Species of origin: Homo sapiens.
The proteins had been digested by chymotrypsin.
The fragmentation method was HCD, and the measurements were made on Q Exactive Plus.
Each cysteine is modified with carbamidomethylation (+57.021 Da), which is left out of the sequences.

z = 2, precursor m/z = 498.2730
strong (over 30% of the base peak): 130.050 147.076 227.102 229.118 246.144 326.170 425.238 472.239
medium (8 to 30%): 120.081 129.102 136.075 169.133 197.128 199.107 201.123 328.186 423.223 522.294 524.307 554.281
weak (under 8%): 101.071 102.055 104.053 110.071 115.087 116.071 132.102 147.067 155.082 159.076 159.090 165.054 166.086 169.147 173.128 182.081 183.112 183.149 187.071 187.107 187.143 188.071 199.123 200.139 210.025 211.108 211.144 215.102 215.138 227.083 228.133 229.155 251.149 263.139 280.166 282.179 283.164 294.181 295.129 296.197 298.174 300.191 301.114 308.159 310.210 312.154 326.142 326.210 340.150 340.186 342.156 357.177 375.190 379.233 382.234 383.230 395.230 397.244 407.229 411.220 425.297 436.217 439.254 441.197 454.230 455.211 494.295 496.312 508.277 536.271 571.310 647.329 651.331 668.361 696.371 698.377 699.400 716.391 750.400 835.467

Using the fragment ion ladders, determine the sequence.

Precursor (2+) at m/z 498.2730: neutral mass 994.531 Da.

y ladder (C-terminus first), start = water + proton (19.018):
y1 147.076: +128.058 = Q
y2 246.144: +99.068 = V
y3 375.190: +129.046 = E
y4 472.239: +97.049 = P
y5 571.310: +99.071 = V
y6 668.361: +97.051 = P
From the last y ion to the intact peptide (MH+): 327.18 = an unassigned stretch

b series, read from the N-terminus, starting from a proton (1.007):
b2 229.118: +228.111 = possibly D + L/I, or E + V, or M + P
b3 328.186: +99.068 = V
b4 425.238: +97.052 = P
b5 524.307: +99.069 = V
b7 750.400: +226.093 = possibly E + P
From: last b ion; to: whole peptide (MH+ - H2O); difference: 227.13 = possibly A + R, or L/I + N, or Q + V

Partial sequence: (228.111 Da)VPVPEVQ.

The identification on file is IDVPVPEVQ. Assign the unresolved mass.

Gap 228.111 -> ID (228.111)
Total: 994.534 Da calculated, 994.531 Da from the precursor.

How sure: 99%
Peak annotations: y1+ (147.08) | y2+ (246.14) | y3+ (375.19) | y4+ (472.24) | y5+ (571.31) | y6+ (668.36) | b2+ (229.12) | b3+ (328.19) | b4+ (425.24) | b5+ (524.31) | b7+ (750.40) | y1-NH3+ (130.05) | y2-H2O+ (228.13) | y3-H2O+ (357.18) | y4-H2O+ (454.23) | y4-NH3+ (455.21) | y5-NH3+ (554.28) | y6-NH3+ (651.33) | b2-H2O+ (211.11) | b4-H2O+ (407.23) | a2+ (201.12) | a3+ (300.19) | a4+ (397.24) | a5+ (496.31) | int. VP-CO (169.13) | int. DV-CO (187.11) | int. VP (197.13) | int. PE-CO (199.11) | int. DV (215.10) | int. PE (227.10) | int. PVP (294.18) | int. VPV (296.20) | int. VPE-H2O (308.16) | int. DVP (312.15) | int. VPE (326.17) | int. DVPV (411.22) | int. PVPE (423.22) | int. PVPEV (522.29) | Q immonium (101.07) | E immonium (102.06)